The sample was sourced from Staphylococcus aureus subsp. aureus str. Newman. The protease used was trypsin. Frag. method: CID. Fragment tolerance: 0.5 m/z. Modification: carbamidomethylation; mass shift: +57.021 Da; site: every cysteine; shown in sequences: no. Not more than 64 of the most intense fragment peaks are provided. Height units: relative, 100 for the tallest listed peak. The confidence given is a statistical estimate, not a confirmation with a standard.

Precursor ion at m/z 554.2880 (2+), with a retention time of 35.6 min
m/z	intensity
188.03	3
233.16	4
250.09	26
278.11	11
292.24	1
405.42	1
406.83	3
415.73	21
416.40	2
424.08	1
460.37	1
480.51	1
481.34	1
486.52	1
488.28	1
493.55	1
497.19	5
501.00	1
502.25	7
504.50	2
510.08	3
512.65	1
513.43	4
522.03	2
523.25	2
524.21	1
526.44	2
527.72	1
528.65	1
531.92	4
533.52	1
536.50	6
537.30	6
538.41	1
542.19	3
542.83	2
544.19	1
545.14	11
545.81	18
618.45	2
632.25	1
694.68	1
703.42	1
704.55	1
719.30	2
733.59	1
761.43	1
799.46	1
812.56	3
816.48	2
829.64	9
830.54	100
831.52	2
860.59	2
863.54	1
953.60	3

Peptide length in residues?
A total of 9 residues.

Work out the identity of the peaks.
y5 = 618.45, y7 = 830.54, y7(2+) = 415.73, b2 = 278.11, b8 = 953.60, y7-18 = 812.56, y7-18(2+) = 406.83, a2 = 250.09, precursor-18(2+) = 545.14, y7 isotope = 831.52

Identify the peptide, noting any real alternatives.
NYPDNVIHK[+8.0142] (0.99)

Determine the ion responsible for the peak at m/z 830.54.
Identity of m/z 830.54: y7 - the last 7 residues (PDNVIHK), charge 1+.